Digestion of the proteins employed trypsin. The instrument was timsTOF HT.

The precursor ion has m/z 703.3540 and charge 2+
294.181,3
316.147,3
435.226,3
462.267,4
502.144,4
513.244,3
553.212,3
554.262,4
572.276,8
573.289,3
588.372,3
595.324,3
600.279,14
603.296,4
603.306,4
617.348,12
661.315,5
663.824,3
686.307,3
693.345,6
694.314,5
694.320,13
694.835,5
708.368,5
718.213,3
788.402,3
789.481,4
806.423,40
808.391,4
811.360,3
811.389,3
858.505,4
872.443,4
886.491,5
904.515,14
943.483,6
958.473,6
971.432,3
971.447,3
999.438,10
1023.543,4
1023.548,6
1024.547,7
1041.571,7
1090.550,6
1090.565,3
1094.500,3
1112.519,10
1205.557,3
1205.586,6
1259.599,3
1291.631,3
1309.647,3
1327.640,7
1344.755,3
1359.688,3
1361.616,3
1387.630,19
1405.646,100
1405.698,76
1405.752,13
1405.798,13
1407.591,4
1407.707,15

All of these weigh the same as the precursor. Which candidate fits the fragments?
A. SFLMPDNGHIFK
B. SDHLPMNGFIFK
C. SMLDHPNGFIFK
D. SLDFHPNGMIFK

SLDFHPNGMIFK (D). How many b and y ions match? 4 for A, 4 for B, 4 for C and 12 for D.

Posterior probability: 0.99
Peak identities: {"294.181": "y2", "595.324": "y5", "806.423": "y7", "943.483": "y8", "1090.550": "y9", "1205.586": "y10", "603.296": "y10++", "316.147": "b3", "600.279": "b5", "999.438": "b9", "1112.519": "b10", "1259.599": "b11", "1094.500": "b10-H2O", "971.447": "a9", "694.835": "precursor-NH3++", "1405.698": "precursor", "513.244": "LDFH internal"}